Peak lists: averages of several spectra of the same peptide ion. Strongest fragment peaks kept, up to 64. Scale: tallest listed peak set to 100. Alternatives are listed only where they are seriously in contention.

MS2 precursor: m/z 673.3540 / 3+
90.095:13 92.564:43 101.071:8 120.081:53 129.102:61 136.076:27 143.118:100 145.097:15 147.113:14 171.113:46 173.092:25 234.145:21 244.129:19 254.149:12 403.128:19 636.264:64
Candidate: AVTAAVEELKALSVPCSDSK
ID confidence: 0.60
Peak assignments:
y1 +K 147.11
y2 +S 234.15
y6 636.26
b2 +AV 171.11
y1-H2O 129.10
b3-H2O 254.15
a2 143.12
int. TA-CO 145.10
int. TA 173.09
int. TAA 244.13
int. PCSD 403.13

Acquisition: Organism: Escherichia coli. Ion dissociation was performed by HCD.